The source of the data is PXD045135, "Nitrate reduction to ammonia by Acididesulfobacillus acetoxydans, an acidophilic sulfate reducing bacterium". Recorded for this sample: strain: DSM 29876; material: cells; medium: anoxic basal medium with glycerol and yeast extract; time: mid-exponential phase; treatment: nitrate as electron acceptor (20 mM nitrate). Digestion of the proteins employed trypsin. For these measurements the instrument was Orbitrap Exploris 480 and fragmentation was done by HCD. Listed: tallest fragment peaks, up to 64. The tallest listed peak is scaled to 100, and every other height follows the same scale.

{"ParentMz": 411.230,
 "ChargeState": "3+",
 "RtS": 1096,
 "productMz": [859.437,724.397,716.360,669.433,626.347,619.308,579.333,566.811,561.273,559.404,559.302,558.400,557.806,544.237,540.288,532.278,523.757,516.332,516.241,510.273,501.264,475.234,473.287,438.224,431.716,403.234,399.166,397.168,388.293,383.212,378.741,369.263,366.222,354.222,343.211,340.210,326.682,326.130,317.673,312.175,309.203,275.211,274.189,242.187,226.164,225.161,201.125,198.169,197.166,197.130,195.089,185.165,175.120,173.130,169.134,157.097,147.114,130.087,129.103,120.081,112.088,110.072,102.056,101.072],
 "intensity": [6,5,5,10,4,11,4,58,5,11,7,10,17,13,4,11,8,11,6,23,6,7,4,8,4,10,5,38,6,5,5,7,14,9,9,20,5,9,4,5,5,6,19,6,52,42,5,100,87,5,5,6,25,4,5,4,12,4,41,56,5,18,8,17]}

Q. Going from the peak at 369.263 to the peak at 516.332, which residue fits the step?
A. The residue matching the gap of 147.069 is phenylalanine (F), residue mass 147.068.

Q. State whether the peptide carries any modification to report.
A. Negative.

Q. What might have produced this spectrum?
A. {"VLRFPSEEVR": "high, 90%"}

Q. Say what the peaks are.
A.
| m/z | ion |
|---|---|
| 102.056 | imm. E |
| 112.088 | imm. R-NH3 |
| 120.081 | imm. F |
| 175.120 | y1 |
| 185.165 | a2 |
| 274.189 | y2 |
| 369.263 | b3 |
| 403.234 | y3 |
| 501.264 | y8-H2O^2 |
| 510.273 | y8^2 |
| 516.332 | b4 |
| 532.278 | y4 |
| 557.806 | y9-H2O^2 |
| 566.811 | y9^2 |
| 619.308 | y5 |
| 716.360 | y6 |

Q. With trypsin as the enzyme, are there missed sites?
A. Yes, 1; the enzyme did not cut after R3.

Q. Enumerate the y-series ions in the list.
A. y1, y2, y3, y4, y5, y6, y8 and y9.